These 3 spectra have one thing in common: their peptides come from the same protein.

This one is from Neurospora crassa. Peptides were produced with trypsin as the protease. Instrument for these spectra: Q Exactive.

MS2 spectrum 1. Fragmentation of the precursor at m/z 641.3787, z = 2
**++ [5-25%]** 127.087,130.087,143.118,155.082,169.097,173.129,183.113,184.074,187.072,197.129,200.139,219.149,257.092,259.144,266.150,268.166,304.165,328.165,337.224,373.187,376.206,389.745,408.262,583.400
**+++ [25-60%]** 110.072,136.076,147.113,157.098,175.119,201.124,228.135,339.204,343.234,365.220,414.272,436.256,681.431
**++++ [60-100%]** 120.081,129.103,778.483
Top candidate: GVISFPPAVAPVK (prob. 99%)
Matched peaks: y8 (778.483), F immonium (120.081), a2 (129.103), internal PPAVA (436.256), y3 (343.234), internal PPAV (365.220), y1 (147.113), y4 (414.272), b4-H2O (339.204), b2 (157.098), internal IS (201.124), y7 (681.431), internal IS-H2O (183.113), internal PA (169.097), internal PPA (266.150), internal IS-CO (173.129), internal PAV (268.166), y1-NH3 (130.087), y8(2+) (389.745), internal PV (197.129)

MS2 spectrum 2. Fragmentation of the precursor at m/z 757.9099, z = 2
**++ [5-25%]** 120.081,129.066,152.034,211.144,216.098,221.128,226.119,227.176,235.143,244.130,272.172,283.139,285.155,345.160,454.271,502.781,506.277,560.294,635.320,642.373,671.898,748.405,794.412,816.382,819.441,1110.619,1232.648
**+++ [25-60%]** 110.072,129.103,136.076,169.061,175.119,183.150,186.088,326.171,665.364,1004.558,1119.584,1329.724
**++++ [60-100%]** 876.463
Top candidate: GQPLDKGALESMLR (prob. 90%)
Matched peaks: y8 (876.463), internal PL-CO (183.150), internal PLD (326.171), y12(2+) (665.364), y9 (1004.558), b2 (186.088), y10 (1119.584), y12 (1329.724), y1 (175.119), b2-NH3 (169.061), y4 (506.277), y7 (819.441), internal QP (226.119), internal PL (211.144), internal DK (244.130), y6 (748.405), y10(2+) (560.294), internal GA (129.066), b3 (283.139), y5 (635.320), y9(2+) (502.781)

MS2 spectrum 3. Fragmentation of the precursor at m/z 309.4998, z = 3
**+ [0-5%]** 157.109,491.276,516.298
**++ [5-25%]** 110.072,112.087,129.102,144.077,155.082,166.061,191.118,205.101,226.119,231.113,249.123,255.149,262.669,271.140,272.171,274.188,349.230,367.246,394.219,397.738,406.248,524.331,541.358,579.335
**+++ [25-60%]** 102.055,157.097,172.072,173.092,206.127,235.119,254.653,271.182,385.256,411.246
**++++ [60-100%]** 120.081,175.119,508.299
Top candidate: AEFAPHVR (prob. 99%)
Matched peaks: F immonium (120.081), y1 (175.119), y4 (508.299), y3 (411.246), a2 (173.092), E immonium (102.055), y4(2+) (254.653), internal PH (235.119), y3(2+) (206.127), y2 (274.188), y5 (579.335), H immonium (110.072), R-NH3 immonium (112.087), y3-NH3 (394.219), y1-H2O (157.109), y4-NH3 (491.276)

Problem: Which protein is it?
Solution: glycine--tRNA ligase (NCU00405, Q7RYQ5).

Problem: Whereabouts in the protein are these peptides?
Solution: GQPLDKGALESMLR (79-92), GVISFPPAVAPVK (599-611), AEFAPHVR (621-628).

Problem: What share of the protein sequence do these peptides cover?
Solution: 5% coverage, from 35 of 732 residues.